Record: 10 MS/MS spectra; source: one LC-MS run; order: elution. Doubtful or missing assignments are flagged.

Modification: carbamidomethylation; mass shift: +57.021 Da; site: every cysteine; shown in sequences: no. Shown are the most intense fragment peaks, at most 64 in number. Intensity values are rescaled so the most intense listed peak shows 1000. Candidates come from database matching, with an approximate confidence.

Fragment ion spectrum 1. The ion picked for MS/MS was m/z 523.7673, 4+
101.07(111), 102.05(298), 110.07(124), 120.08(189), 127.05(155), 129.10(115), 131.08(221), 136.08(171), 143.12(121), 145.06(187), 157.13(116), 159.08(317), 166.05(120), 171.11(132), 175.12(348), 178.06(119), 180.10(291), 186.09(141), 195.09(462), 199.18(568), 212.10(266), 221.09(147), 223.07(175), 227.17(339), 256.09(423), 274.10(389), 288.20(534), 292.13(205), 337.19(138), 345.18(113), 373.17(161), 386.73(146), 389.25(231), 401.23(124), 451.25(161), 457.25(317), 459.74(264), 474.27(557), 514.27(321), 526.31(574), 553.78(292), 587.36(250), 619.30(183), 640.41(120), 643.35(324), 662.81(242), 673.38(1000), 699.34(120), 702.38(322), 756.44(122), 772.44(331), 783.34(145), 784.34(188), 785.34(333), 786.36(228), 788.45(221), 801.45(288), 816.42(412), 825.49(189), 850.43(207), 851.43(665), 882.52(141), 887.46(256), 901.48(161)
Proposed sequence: IIVAGGQESMSM[Oxidation]APHAAHLR
ID confidence: very likely, 85%
Annotated peaks:
- Imm-Q, 101.07
- Imm-E, 102.05
- Imm-H, 110.07
- y1, 175.12
- a2, 199.18
- b2, 227.17
- y2, 288.20
- y7^2+, 401.23
- y10^2+, 553.78
- y11^2+, 619.30
- y12^2+, 662.81
- y7, 801.45
Likely also present: ASANDIADLR, 2+, precursor 523.27. Ions: b2 159.08, y4 474.27, y6 702.38, y7 816.42, y8 887.46

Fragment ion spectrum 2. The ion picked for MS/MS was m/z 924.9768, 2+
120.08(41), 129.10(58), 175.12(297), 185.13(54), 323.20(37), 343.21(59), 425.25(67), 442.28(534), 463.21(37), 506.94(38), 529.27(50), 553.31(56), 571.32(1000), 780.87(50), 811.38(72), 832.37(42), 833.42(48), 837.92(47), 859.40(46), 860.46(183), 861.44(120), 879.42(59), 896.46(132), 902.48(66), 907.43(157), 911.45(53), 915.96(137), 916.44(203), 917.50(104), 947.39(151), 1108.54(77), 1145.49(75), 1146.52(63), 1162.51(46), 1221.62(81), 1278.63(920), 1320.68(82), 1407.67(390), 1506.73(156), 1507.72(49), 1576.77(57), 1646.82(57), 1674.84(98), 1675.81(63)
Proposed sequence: SVRGEVISSTFDEPAVR
ID confidence: near certain, 99%
Annotated peaks:
- Imm-F, 120.08
- y1, 175.12
- b3, 343.21
- y4-NH3, 425.25
- y4, 442.28
- b5, 529.27
- y5-H2O, 553.31
- y5, 571.32
- y7, 833.42
- b16^2+, 837.92
- p-H2O^2+, 915.96
- y8-H2O, 916.44
- y10, 1108.54
- y11, 1221.62
- b12, 1278.63
- y12, 1320.68
- b13, 1407.67
- y14, 1506.73
- b16, 1674.84

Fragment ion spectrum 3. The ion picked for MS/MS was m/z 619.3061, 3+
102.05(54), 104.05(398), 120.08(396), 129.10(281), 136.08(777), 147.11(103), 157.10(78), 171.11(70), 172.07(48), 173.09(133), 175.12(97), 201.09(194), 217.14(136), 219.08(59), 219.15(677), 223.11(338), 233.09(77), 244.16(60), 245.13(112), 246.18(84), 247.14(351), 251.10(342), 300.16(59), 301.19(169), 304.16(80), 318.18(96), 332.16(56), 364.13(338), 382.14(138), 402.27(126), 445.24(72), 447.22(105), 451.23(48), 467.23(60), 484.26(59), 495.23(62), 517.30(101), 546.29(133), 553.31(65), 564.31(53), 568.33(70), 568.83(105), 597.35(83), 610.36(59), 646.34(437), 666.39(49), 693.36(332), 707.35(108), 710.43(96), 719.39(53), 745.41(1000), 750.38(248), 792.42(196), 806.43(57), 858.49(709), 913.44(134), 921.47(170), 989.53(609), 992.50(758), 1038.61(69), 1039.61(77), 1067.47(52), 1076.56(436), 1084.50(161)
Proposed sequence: AEAQTLM[Oxidation]ENWLTAHPK
ID confidence: very likely, 90%
Annotated peaks:
- Imm-E, 102.05
- Imm-M, 104.05
- y1-H2O, 129.10
- y1, 147.11
- a2, 173.09
- b2, 201.09
- y2, 244.16
- y5, 553.31
- y6, 666.39

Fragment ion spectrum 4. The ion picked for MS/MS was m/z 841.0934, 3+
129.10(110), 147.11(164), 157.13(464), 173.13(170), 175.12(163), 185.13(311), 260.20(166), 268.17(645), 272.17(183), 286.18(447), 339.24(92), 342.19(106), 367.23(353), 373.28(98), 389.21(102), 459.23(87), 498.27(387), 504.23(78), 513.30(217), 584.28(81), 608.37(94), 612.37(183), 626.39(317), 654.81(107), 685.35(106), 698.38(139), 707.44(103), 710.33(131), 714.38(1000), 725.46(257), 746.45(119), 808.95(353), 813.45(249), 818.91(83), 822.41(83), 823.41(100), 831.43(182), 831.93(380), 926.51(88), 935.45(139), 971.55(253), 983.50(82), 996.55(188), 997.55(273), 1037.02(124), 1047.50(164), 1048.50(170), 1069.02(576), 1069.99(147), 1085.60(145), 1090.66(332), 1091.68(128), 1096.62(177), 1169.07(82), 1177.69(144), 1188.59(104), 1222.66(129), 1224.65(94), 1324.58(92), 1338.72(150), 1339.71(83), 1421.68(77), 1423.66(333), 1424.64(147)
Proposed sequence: AITVPTLVM[Oxidation]HGDDDQVVPIDNAGK
ID confidence: very likely, 90%
Annotated peaks:
- y1-H2O, 129.10
- y1, 147.11
- a2, 157.13
- b2, 185.13
- b3-H2O, 268.17
- b3, 286.18
- b4-H2O, 367.23
- y4, 389.21
- y7, 714.38
- y8, 813.45
- y20-CH4SO^2+, 1037.02
- y20^2+, 1069.02
- y22^2+, 1169.07

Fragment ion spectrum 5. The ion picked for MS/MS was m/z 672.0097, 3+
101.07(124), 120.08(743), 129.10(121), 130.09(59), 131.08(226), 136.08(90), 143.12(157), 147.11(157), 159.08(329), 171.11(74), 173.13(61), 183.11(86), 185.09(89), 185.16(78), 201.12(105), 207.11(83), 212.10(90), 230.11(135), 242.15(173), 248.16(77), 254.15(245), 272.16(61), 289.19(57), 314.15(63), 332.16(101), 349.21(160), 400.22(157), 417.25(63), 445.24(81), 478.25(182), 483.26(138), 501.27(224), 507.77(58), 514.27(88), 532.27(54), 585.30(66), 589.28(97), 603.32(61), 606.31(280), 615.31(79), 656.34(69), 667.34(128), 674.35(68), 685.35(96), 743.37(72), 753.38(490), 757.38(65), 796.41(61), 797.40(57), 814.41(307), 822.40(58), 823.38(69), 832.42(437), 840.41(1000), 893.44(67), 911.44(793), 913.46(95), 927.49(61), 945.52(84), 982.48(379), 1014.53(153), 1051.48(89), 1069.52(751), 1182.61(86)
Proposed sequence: ASLQTPSFISAASFQETTK
ID confidence: near certain, 99%
Annotated peaks:
- Imm-Q, 101.07
- Imm-F, 120.08
- y1-H2O, 129.10
- y1-NH3, 130.09
- a2, 131.08
- y1, 147.11
- b2, 159.08
- internal SL-CO, 173.13
- internal SL-H2O, 183.11
- internal PS, 185.09
- internal SL, 201.12
- internal QT-H2O, 212.10
- internal QT, 230.11
- internal LQ, 242.15
- y2, 248.16
- b3-H2O, 254.15
- b3, 272.16
- internal PSF-H2O, 314.15
- internal PSF, 332.16
- y3, 349.21
- b4, 400.22
- internal PSFI, 445.24
- y4, 478.25
- b5-H2O, 483.26
- b5, 501.27
- internal PSFIS, 532.27
- y5-NH3, 589.28
- internal PSFISA, 603.32
- y5, 606.31
- b7-H2O, 667.34
- b7, 685.35
- y6, 753.38
- y14^2+, 757.38
- b8-H2O, 814.41
- y7-H2O, 822.40
- y7-NH3, 823.38
- b8, 832.42
- y7, 840.41
- y8-H2O, 893.44
- y8, 911.44
- b9-H2O, 927.49
- y9, 982.48
- b10-H2O, 1014.53
- y10, 1069.52

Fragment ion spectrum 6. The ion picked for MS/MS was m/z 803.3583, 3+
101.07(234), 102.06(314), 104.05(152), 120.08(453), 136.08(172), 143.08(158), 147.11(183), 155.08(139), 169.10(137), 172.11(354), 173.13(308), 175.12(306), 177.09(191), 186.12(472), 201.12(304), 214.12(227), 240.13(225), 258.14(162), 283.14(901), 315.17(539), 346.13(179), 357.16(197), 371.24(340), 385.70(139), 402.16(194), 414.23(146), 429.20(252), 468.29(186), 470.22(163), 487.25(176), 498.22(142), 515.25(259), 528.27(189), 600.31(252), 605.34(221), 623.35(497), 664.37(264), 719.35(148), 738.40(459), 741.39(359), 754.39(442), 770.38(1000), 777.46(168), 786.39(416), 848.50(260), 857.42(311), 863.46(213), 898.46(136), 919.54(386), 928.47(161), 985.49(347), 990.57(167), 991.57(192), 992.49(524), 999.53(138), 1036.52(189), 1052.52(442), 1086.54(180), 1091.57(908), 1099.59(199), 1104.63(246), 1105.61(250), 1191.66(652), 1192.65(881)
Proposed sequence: HAISTIM[Oxidation]PGQPMQMFESEEAAS
ID confidence: toss-up, 55%
Annotated peaks:
- Imm-Q, 101.07
- Imm-E, 102.06
- Imm-M, 104.05
- Imm-F, 120.08
- y2, 177.09
- b7^2+, 385.70
- b6-H2O, 605.34
- b6, 623.35
- b7, 770.38
- b10, 1052.52
Likely also present: SLNVSNAAAIALYAAR, 2+, precursor 802.95. Ions: y1 175.12, b2 201.12, b3 315.17, b4 414.23, y6 664.37, y7 777.46, y8 848.50, y9 919.54, y10 990.57

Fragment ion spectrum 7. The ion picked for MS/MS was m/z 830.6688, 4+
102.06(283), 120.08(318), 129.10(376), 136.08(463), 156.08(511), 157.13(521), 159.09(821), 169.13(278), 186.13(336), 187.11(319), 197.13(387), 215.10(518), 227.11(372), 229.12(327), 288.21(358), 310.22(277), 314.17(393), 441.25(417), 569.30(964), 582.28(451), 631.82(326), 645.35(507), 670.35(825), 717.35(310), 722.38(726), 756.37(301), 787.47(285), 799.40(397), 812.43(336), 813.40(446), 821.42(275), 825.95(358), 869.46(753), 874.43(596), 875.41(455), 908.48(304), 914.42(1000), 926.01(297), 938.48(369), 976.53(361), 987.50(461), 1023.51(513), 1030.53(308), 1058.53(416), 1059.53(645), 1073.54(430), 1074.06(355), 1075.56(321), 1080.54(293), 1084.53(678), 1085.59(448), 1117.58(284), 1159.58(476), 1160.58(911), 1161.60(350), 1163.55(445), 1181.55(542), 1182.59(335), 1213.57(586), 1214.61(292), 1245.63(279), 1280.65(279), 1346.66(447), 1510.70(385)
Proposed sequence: RPEPIEWDGTVETPVITSVEGLDETGATIAH
ID confidence: very likely, 90%
Annotated peaks:
- Imm-E, 102.06
- y1, 156.08
- Imm-W, 159.09
- y2, 227.11
- internal PVI, 310.22
- y4, 441.25
- y6, 569.30
- b10-H2O^2+, 582.28
- b11-H2O^2+, 631.82
- y7, 670.35
- b6, 722.38
- y8, 799.40
- y9, 914.42
- b8, 1023.51
- y11, 1084.53
- b10-H2O, 1163.55
- b10, 1181.55
- y12, 1213.57
- b11, 1280.65
- b13, 1510.70

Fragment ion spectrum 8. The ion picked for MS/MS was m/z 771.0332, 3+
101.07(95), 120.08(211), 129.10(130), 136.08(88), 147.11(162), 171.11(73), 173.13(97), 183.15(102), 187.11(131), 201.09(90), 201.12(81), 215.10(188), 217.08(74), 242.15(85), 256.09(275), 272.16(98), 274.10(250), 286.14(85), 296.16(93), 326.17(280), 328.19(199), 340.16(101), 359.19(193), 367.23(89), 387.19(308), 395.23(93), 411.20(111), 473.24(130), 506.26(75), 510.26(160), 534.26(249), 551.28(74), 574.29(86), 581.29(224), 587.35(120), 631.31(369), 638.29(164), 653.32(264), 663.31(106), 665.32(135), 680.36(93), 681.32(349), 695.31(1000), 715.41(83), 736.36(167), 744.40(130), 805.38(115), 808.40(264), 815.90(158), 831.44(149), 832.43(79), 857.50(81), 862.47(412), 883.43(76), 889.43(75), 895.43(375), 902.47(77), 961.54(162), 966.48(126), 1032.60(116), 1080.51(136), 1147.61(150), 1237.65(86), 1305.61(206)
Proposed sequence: DTGLFFPIDPGANASIGGM[Oxidation]ASTR
ID confidence: very likely, 90%
Annotated peaks:
- Imm-F, 120.08
- internal GL, 171.11
- internal SI-CO, 173.13
- internal SI, 201.12
- b2, 217.08
- b3-H2O, 256.09
- internal TGL, 272.16
- b3, 274.10
- internal PID, 326.17
- internal PGAN, 340.16
- a4, 359.19
- b4, 387.19
- internal PGANA, 411.20
- internal FPID, 473.24
- a5, 506.26
- b5, 534.26
- internal PIDPGA, 551.28
- y6-CH4SO, 574.29
- y7-CH4SO, 631.31
- y6, 638.29
- y14^2+, 653.32
- b6-H2O, 663.31
- b6, 681.32
- y7, 695.31
- y8-CH4SO, 744.40
- y8, 808.40
- y17^2+, 815.90
- y9-CH4SO, 831.44
- y18^2+, 889.43
- y9, 895.43
- y10-CH4SO, 902.47
- y11, 1080.51
- y14, 1305.61

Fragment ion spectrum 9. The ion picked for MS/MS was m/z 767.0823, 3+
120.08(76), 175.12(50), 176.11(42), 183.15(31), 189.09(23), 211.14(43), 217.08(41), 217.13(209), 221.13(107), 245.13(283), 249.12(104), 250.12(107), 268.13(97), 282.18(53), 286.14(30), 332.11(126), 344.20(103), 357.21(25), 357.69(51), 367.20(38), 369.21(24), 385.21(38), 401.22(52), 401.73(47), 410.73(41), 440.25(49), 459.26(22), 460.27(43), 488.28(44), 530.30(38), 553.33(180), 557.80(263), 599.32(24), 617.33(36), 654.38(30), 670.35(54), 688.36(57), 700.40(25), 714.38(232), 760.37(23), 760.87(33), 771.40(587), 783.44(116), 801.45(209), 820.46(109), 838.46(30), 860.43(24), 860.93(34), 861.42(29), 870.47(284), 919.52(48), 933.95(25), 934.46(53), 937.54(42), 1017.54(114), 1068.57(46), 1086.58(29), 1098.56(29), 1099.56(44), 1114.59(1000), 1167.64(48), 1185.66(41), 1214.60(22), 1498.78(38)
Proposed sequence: FTPLASALPSTVPFVGPEAIER
ID confidence: near certain, 99%
Annotated peaks:
- Imm-F, 120.08
- y1, 175.12
- internal PL-CO, 183.15
- internal ST, 189.09
- internal PL, 211.14
- internal PF-CO, 217.13
- a2, 221.13
- internal PF, 245.13
- b2, 249.12
- internal PST-H2O, 268.13
- internal PLA, 282.18
- internal PST, 286.14
- internal VPF, 344.20
- y6^2+, 357.69
- internal PLAS, 369.21
- internal PFVG, 401.22
- internal PLASA, 440.25
- b4, 459.26
- y4, 488.28
- b5, 530.30
- internal PLASAL, 553.33
- y10^2+, 557.80
- b6-H2O, 599.32
- b6, 617.33
- b7-H2O, 670.35
- b7, 688.36
- y6, 714.38
- y7, 771.40
- b8-H2O, 783.44
- b8, 801.45
- y8, 870.47
- y9, 1017.54
- b11-H2O, 1068.57
- b11, 1086.58
- y10, 1114.59
- b12-H2O, 1167.64
- b12, 1185.66
- y14, 1498.78

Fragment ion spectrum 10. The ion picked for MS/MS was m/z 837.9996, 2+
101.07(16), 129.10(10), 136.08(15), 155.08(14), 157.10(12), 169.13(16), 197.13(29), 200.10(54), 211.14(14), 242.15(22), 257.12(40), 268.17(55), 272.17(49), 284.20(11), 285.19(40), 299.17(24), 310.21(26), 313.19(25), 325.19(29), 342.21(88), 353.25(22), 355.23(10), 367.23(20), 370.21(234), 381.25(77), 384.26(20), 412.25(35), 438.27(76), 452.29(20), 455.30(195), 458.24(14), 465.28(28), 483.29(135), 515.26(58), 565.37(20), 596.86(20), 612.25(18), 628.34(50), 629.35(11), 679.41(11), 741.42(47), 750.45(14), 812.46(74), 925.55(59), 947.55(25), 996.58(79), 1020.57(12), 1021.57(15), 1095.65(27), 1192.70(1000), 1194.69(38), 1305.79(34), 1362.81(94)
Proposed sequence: AGALGLPVALAIIGGEPR
ID confidence: near certain, 99%
Annotated peaks:
- a2, 101.07
- internal PV-CO, 169.13
- internal PV, 197.13
- b3, 200.10
- internal LP, 211.14
- internal GAL, 242.15
- internal GLP, 268.17
- y2, 272.17
- internal LGL, 284.20
- a4, 285.19
- internal GALG, 299.17
- internal LPV, 310.21
- b4, 313.19
- a5, 342.21
- internal ALGL, 355.23
- internal GLPV, 367.23
- b5, 370.21
- internal LGLP, 381.25
- internal PVALA, 452.29
- a6, 455.30
- y4, 458.24
- b6-H2O, 465.28
- b6, 483.29
- y5, 515.26
- internal PVALAI, 565.37
- y12^2+, 596.86
- y6, 628.34
- b8, 679.41
- y7, 741.42
- b9, 750.45
- y8, 812.46
- y9, 925.55
- y10, 996.58
- y11, 1095.65
- y12, 1192.70
- y13, 1305.79
- y14, 1362.81

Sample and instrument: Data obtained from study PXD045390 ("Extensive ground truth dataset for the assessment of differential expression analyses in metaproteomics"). Cleaved with trypsin. Spectra from Orbitrap Exploris 480, fragmentation method HCD.